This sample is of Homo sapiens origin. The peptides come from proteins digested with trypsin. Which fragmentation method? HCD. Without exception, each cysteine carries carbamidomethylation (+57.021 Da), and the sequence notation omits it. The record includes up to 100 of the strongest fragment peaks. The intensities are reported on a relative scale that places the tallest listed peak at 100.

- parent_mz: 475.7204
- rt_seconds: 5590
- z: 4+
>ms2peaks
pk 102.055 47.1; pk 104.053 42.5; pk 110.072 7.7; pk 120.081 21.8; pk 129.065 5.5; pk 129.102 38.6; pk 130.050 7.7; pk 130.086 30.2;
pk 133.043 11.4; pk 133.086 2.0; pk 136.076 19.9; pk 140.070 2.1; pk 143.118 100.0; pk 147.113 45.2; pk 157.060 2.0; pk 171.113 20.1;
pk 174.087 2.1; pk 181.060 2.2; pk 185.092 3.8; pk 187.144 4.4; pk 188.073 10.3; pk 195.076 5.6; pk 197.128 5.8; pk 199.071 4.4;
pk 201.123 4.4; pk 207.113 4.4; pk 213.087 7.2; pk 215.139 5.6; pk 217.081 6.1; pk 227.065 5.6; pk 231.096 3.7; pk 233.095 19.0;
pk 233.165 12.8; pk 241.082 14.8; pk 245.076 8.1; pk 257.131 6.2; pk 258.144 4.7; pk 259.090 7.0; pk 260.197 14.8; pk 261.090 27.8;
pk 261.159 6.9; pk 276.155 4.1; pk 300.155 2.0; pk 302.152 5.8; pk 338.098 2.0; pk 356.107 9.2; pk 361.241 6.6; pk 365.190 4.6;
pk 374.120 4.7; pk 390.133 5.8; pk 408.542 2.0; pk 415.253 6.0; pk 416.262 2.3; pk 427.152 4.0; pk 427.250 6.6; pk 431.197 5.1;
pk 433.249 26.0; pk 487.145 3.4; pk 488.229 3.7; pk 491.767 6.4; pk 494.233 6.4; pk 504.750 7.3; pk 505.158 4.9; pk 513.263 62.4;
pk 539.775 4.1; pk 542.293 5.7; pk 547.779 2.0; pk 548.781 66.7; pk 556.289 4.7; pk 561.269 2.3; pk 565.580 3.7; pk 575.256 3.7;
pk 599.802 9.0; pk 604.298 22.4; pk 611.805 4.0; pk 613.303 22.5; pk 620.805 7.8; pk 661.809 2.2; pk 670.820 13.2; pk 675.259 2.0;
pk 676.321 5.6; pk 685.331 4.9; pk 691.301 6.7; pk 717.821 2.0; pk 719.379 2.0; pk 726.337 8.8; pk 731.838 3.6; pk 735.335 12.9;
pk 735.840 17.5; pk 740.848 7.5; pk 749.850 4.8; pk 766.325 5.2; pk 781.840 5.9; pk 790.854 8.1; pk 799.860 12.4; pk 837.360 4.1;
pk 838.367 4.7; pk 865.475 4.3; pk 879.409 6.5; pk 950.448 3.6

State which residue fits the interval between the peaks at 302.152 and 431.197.
The match is glutamate (E): gap 129.045, residue mass 129.043.

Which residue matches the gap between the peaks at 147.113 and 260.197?
The distance between the peaks is 113.084, which fits the residue mass of leucine or isoleucine (L/I), 113.084.

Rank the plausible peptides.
{"GIMEEDEACGRQYTLK": "very high"}

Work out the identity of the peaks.
147.113 = y1 +K; 260.197 = y2 +L; 361.241 = y3 +T; 865.475 = y7; 433.249 = y7++; 513.263 = y8++ +C; 548.781 = y9++ +A; 613.303 = y10++ +E; 670.820 = y11++ +D; 735.335 = y12++ +E; 799.860 = y13++ +E; 171.113 = b2 +GI; 302.152 = b3 +M; 431.197 = b4 +E; 675.259 = b6 +ED; 129.102 = y1-H2O; 130.086 = y1-NH3; 504.750 = y8-NH3++; 539.775 = y9-H2O++; 604.298 = y10-H2O++; 661.809 = y11-H2O++; 726.337 = y12-H2O++; 790.854 = y13-H2O++; 143.118 = a2; 187.144 = internal-TL-CO; 197.128 = internal-TL-H2O; 215.139 = internal-TL; 217.081 = internal-ED-CO; 227.065 = internal-ED-H2O; 231.096 = internal-EE-CO; 233.095 = internal-ME-CO; 241.082 = internal-EE-H2O; 245.076 = internal-ED; 259.090 = internal-EE; 261.090 = internal-ME; 356.107 = internal-EED-H2O; 374.120 = internal-EED; 390.133 = internal-MEE; 505.158 = internal-MEED; 102.055 = imm E; 104.053 = imm M; 133.043 = imm C(cam); 136.076 = imm Y; 735.840 = y12++ iso1

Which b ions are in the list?
b2, b3, b4 and b6.

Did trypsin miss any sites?
1 in total, after R11.

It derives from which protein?
Junction plakoglobin (JUP, P14923), residues 41 to 56.

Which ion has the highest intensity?
Peak m/z 143.118 -> a2: the first 2 residues (GI), charge 1+, minus CO.